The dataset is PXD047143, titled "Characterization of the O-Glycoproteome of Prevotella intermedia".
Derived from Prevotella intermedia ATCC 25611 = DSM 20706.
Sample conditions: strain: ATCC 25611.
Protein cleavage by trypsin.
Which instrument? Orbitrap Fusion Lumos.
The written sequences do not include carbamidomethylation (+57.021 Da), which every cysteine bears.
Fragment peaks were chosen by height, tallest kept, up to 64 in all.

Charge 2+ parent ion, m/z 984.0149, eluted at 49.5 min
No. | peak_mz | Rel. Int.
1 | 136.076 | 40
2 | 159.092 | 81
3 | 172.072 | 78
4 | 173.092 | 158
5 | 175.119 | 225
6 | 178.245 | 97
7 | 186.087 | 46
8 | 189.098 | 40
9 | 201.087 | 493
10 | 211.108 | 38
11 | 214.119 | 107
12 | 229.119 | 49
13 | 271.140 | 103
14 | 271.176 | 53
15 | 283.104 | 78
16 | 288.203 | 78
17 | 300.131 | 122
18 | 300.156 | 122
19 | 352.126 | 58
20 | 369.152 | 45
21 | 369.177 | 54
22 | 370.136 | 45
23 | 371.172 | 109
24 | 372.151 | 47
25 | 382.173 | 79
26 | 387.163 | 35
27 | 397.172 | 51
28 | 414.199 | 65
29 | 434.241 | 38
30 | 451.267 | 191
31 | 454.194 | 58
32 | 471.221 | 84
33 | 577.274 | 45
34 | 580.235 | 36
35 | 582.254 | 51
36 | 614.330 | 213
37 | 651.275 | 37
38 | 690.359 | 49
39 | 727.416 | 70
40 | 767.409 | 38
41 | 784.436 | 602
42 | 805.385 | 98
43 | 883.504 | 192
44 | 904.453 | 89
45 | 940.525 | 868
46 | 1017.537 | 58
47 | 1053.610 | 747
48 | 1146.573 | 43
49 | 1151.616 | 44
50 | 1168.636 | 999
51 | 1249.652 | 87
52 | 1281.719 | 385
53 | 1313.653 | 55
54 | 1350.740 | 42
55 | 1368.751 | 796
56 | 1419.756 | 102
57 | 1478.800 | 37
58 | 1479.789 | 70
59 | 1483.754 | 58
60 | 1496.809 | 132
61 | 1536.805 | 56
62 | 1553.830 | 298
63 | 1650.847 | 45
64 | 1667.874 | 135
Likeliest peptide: AEVNGQSIDLGVGLYYIR
Probability correct: 0.99
Molecular formula: C88H139N23O28 | Theoretical neutral mass: 1966.0160 Da | Matched intensity: 84% | Backbone bonds with an ion: 16 of 17 | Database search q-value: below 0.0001 | Order not fixed by the main ion series: A1-E2
Labelled peaks:
* 175.119 = y1
* 288.203 = y2
* 451.267 = y3
* 614.330 = y4
* 727.416 = y5
* 784.436 = y6
* 883.504 = y7
* 940.525 = y8
* 1053.610 = y9
* 1168.636 = y10
* 1281.719 = y11
* 1368.751 = y12
* 1496.809 = y13
* 1553.830 = y14
* 1667.874 = y15
* 201.087 = b2
* 300.156 = b3
* 414.199 = b4
* 471.221 = b5
* 271.176 = y2-NH3
* 434.241 = y3-NH3
* 767.409 = y6-NH3
* 1151.616 = y10-NH3
* 1350.740 = y12-H2O
* 1478.800 = y13-H2O
* 1479.789 = y13-NH3
* 1536.805 = y14-NH3
* 1650.847 = y15-NH3
* 397.172 = b4-NH3
* 454.194 = b5-NH3
* 582.254 = b6-NH3
* 173.092 = a2
* 172.072 = internal-NG
* 186.087 = internal-GQ
* 211.108 = internal-EV-H2O
* 214.119 = internal-VN
* 229.119 = internal-EV
* 271.140 = internal-VNG
* 300.131 = internal-NGQ
* 387.163 = internal-NGQS
* 136.076 = imm. Y